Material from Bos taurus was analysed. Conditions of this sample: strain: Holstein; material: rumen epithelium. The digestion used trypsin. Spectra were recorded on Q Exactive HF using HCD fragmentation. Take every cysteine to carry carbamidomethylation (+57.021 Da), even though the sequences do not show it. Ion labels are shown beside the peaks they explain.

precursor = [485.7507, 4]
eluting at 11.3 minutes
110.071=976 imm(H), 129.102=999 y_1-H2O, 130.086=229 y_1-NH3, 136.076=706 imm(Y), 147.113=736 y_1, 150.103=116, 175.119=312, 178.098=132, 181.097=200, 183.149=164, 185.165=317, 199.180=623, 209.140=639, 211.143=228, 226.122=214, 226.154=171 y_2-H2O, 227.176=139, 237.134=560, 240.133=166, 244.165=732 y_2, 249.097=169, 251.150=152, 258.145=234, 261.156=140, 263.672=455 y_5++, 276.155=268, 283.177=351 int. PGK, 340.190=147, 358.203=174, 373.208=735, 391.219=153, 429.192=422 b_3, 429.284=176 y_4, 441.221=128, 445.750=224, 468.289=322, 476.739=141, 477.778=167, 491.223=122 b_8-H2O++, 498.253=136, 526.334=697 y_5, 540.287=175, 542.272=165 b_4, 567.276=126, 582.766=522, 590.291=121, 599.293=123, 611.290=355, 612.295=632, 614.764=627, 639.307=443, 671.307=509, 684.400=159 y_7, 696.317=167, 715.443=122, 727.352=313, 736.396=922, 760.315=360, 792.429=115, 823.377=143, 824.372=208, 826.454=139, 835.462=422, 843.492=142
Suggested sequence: YQHLLDDNKEGTPGKPK (probable)
PTMs: none
Formula: C85H134N24O28
Calculated monoisotopic mass: 1938.9799 Da
Intensity explained: 34%
Bonds covered: 7 of 16
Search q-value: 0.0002
Observed mass: 1938.974 Da
Order taken from the database: Y1-H3, L5-E10, G11-T12, G14-K15